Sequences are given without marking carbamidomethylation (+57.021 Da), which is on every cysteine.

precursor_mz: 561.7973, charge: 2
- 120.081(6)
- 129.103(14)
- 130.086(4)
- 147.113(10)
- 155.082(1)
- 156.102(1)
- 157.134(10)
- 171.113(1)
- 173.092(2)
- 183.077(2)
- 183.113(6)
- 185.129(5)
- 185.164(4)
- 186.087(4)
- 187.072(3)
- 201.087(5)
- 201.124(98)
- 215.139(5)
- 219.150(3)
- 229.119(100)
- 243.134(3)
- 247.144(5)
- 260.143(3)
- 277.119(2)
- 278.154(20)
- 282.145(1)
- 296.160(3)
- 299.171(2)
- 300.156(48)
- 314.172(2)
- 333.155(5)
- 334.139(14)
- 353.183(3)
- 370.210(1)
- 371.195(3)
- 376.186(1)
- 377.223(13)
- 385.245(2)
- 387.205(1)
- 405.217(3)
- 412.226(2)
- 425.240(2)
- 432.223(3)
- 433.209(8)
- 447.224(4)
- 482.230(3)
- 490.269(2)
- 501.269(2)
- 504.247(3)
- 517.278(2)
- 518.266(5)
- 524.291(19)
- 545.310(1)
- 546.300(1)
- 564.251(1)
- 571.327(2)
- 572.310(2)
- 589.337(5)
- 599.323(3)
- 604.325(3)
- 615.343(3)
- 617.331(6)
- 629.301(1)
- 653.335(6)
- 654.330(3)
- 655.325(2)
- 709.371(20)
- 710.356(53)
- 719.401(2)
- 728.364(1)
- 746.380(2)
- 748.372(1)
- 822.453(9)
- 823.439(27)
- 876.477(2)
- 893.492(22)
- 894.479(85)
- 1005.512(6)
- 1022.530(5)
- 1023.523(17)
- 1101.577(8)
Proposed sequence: VEALGQ(+0.98)FVMK (99%)
Chemical formula: C51H83N11O15S; Monoisotopic mass: 1121.5791 Da; Precursor mass error: +0.9 ppm; Cleavages seen: 9 of 9; Protein match: Guanine nucleotide-binding protein subunit beta-5 (GNB5, O14775); Position in protein: 87-96; Species: Homo sapiens; Neutral mass: 1121.580 Da
Fragment matches:
229.119: b2+
201.124: a2+
894.479: y8+
710.356: y6+
300.156: b3+
823.439: y7+
278.154: y2+
524.291: y4+
1023.523: y9+
334.139: int(GQ(+0.98)F)
129.103: y1-H2O+
377.223: y3+
147.113: y1+
157.134: int(AL-CO)
433.209: int(GQ(+0.98)FV)
120.081: imm. F
1005.512: y9-H2O+
653.335: y5+
185.129: int(AL)
201.087: int(EA)
247.144: int(FV)
447.224: int(LGQ(+0.98)F)
130.086: y1-NH3+
187.072: int(GQ(+0.98))
371.195: int(EALG)
219.150: int(FV-CO)
260.143: y2-H2O+
296.160: int(EAL-H2O)
412.226: y7++
183.077: int(EA-H2O)
277.119: int(Q(+0.98)F)
314.172: int(EAL)
173.092: int(EA-CO)
746.380: b7+
171.113: int(LG)
376.186: int(Q(+0.98)FV)
728.364: b7-H2O+
282.145: b3-H2O+

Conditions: Origin (species): Homo sapiens. Enzyme used for proteolysis: trypsin. Fragmentation was done with HCD.